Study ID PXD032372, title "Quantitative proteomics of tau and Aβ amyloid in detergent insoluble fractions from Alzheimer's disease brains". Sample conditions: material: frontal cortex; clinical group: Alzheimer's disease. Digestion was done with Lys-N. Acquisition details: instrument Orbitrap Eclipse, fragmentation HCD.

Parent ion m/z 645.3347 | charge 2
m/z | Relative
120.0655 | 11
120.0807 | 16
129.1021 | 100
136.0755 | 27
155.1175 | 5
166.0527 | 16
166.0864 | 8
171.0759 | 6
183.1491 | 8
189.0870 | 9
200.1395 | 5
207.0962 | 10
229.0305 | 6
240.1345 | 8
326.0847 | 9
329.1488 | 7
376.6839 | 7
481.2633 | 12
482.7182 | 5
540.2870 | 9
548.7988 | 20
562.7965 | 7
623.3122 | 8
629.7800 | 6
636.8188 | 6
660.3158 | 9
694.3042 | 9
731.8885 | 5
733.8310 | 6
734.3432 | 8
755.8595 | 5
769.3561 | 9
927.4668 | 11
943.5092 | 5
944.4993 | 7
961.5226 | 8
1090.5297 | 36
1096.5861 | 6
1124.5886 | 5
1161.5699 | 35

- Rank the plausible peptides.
  KAYARIGNSYF (secure, 99%)

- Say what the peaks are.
  120.0807 [F immonium], 136.0755 [Y immonium], 166.0864 [y1], 200.1395 [b2], 329.1488 [y2], 481.2633 [b9^2], 562.7965 [b10^2], 636.8188 [prec-NH3^2], 927.4668 [y8], 943.5092 [b9-H2O], 944.4993 [b9-NH3], 961.5226 [b9], 1090.5297 [y9], 1096.5861 [a10], 1124.5886 [b10], 1161.5699 [y10]

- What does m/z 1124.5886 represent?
  m/z: 1124.5886 | Ion: b10 | Description: the first 10 residues (KAYARIGNSY), charge 1+